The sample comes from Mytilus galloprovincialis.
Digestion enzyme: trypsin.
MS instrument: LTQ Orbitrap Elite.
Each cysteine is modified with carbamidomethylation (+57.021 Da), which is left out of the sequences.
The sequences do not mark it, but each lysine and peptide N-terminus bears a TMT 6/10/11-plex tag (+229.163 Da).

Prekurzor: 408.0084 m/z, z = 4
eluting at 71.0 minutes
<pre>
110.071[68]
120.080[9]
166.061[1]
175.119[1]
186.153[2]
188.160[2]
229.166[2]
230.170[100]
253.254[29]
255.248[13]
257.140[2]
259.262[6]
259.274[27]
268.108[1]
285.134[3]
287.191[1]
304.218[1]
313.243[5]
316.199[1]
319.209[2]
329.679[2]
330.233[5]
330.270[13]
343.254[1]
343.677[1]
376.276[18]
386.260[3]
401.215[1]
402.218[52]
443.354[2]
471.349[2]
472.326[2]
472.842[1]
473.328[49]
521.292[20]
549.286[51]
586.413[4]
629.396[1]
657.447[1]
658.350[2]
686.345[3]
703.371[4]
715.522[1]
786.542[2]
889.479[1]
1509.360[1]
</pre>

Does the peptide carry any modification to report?
No, none to report.

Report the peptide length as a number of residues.
Peptide length = 8 residues.

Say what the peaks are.
ion	m/z
y1 +K	376.276
y2 +P	473.328
y3 +L	586.413
b1 +G	287.191
b2 +D	402.218
b3 +F	549.286
b4 +H	686.345
b4(2+)	343.677
a3	521.292
a4	658.350
internal-FH-28	257.140
internal-FH	285.134
internal-KL-28	443.354
internal-KL	471.349
immonium H	110.071
immonium F	120.080
intact tag	230.170

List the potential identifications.
GDFHKLPK, 99%